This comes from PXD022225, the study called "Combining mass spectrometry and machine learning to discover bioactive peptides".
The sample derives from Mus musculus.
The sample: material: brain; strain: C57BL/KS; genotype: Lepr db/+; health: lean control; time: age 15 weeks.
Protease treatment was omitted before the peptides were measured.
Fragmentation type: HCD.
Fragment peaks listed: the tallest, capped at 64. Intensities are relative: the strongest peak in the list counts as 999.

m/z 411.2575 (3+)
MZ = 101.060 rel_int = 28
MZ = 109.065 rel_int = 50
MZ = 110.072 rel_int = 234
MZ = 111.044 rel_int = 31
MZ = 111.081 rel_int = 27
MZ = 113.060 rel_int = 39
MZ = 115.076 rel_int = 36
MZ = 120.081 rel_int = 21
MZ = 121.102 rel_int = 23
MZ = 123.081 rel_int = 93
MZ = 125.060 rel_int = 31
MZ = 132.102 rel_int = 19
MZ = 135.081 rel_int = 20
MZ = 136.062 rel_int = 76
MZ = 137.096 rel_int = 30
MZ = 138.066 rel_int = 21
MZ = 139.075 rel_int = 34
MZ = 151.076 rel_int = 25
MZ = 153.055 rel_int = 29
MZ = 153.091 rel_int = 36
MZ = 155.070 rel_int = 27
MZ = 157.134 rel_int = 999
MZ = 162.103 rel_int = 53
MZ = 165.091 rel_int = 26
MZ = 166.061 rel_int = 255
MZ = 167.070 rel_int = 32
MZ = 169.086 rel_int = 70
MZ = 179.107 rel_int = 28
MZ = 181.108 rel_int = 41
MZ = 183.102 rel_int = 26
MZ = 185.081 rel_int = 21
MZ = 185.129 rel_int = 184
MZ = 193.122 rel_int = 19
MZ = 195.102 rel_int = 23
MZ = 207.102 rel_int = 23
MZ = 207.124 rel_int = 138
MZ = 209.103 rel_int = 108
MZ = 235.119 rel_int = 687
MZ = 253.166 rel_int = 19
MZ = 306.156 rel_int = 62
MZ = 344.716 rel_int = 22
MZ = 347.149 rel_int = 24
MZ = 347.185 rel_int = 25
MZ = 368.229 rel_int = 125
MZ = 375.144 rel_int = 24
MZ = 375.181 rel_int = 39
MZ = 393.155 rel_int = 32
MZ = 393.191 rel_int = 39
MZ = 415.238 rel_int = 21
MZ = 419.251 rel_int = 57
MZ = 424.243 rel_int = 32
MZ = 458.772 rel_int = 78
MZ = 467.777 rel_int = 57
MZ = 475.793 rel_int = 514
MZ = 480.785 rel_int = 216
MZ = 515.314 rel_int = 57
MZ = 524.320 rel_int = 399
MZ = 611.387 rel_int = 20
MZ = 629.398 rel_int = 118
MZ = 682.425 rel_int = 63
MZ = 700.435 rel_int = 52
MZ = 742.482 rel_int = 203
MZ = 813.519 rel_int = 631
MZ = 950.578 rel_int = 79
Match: ALPHAILRLDL
P(correct): 0.99
Molecular formula: C57H98N16O14; Calculated mass: 1230.7448 Da; Precursor mass error: +4.7 ppm; Matched intensity: 67%; Cleavages seen: 6 of 10; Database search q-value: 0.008; Measured neutral mass: 1230.751 Da; Stretches of unproven order: A1-L2, L7-D10
Annotated peaks: 110.072 Imm-H; 132.102 y1; 157.134 a2; 181.108 internal HA-CO; 185.129 b2; 207.124 internal PH-CO; 209.103 internal HA; 235.119 internal PH; 306.156 internal PHA; 475.793 y8++; 515.314 y9-H2O++; 524.320 y9++; 611.387 y5-H2O; 629.398 y5; 742.482 y6; 813.519 y7; 950.578 y8